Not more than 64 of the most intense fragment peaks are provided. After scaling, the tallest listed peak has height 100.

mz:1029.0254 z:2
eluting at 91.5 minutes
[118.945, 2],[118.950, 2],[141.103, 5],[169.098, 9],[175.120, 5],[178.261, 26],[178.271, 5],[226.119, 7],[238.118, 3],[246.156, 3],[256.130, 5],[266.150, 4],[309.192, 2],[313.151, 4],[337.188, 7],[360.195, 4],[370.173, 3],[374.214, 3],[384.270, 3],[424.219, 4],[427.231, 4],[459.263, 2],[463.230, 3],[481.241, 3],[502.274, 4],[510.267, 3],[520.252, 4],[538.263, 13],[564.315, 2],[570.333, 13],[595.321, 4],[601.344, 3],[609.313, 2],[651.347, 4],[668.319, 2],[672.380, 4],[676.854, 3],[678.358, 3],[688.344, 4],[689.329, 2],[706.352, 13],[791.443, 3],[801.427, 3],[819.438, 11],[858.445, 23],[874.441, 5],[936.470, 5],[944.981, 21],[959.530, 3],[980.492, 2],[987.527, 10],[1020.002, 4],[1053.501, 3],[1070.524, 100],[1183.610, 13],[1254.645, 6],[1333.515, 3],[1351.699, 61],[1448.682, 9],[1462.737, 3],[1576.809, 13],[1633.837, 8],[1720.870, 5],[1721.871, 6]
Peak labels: y1 (175.120), y2 (246.156), y3 (374.214), y4 (502.274), y5 (601.344), y6 (672.380), y7 (801.427), y8 (858.445), y10 (1070.524), y11 (1183.610), y12 (1254.645), y13 (1351.699), y15 (1576.809), y16 (1633.837), y17 (1720.870), y19^2+ (944.981), y20^2+ (980.492), b2 (169.098), b3 (266.150), b4 (337.188), b5 (424.219), b6 (481.241), b8 (706.352), b10 (874.441), b11 (987.527), y10-17 (1053.501), y14-17 (1462.737), y19-17^2+ (936.470), b6-18 (463.230), b8-18 (688.344), b8-17 (689.329), a2 (141.103), a4 (309.192), a8 (678.358), a11 (959.530), int. PQ (226.119), int. PAS-18 (238.118), int. PAS (256.130), int. PASG (313.151), int. SGPQ (370.173), int. AVQQ (427.231), int. PASGPQ (538.263), y17 iso1 (1721.871)
Interpretation: PAPASGPQPAIPDGEAVQQAR, probability 99%
Modifications: none; Share of listed intensity explained: 79%; Bonds covered: 18 of 20; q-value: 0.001; From protein: Type-4 uracil-DNA glycosylase (RHE_CH01302, Q2KAM9); Residues: 80-100; Taxon: Rhizobium etli; Measured neutral mass: 2056.036 Da; Order not fixed by the main ion series: P7-Q8, P12-D13

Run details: The specimen is from Rhizobium etli CFN 42. The sample: strain: CFN42; material: free-living cells; setting: free-living culture; time: 6 h growth; medium: minimal medium with ammonium chloride and succinate. Proteins were cut into peptides with trypsin. Mass spectrometer: LTQ. Fragmentation method: HCD.